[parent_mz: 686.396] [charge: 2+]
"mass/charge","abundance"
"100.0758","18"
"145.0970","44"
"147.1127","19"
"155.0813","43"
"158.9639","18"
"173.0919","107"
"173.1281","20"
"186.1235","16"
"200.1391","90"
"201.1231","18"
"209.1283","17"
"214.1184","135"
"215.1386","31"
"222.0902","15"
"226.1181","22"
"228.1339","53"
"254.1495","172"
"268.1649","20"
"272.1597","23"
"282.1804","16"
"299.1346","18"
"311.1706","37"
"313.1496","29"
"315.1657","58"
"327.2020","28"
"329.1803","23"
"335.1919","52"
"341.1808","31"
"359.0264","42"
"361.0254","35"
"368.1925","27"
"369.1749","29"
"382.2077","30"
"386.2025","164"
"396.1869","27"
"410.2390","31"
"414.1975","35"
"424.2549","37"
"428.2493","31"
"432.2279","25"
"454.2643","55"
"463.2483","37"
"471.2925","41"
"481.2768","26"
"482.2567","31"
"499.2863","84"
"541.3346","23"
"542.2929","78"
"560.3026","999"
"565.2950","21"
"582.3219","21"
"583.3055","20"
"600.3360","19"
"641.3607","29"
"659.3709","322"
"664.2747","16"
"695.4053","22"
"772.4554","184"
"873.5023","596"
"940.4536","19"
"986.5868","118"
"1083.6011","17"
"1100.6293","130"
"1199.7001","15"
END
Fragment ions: 147.1127 is y1; 335.1919 is y3; 463.2483 is y5; 560.3026 is y6; 659.3709 is y7; 772.4554 is y8; 873.5023 is y9; 986.5868 is y10; 1100.6293 is y11; 1199.7001 is y12; 173.0919 is b2; 272.1597 is b3; 386.2025 is b4; 499.2863 is b5; 600.3360 is b6; 542.2929 is y6-H2O; 641.3607 is y7-H2O; 428.2493 is y9-H2O++; 1083.6011 is y11-NH3; 155.0813 is b2-H2O; 254.1495 is b3-H2O; 368.1925 is b4-H2O; 369.1749 is b4-NH3; 481.2768 is b5-H2O; 482.2567 is b5-NH3; 582.3219 is b6-H2O; 583.3055 is b6-NH3; 695.4053 is b7-H2O; 145.0970 is a2; 471.2925 is a5; 173.1281 is int. TV-CO; 186.1235 is int. VN-CO; 200.1391 is int. NI-CO; 201.1231 is int. TV; 214.1184 is int. VN; 215.1386 is int. IT; 226.1181 is int. PGA; 228.1339 is int. NI; 311.1706 is int. NIT-H2O; 313.1496 is int. PGAS; 315.1657 is int. TVN; 327.2020 is int. VNI; 329.1803 is int. NIT; 414.1975 is int. PGAST
Match: ATVNITIVPGASTK
Match probability: 99%
Modified residues: none
Calculated monoisotopic mass: 1370.7769 Da
Intensity explained: 89%
Protein match: Putative Copper binding protein, plastocyanin/azurin family (NVIE_014370, A0A060HJH3)
Location: 29-42
Neutral mass: 1370.777 Da
Cleavage: one end was not made by the enzyme

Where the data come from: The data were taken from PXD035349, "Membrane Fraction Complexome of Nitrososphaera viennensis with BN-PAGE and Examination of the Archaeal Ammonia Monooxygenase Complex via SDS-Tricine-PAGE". Sampled organism(s): Nitrososphaera viennensis EN76. Proteins were proteolysed with trypsin. The experiment used Q Exactive HF as its mass spectrometer. Multiply charged fragments may be listed at their singly charged m/z, since the data were charge-deconvoluted.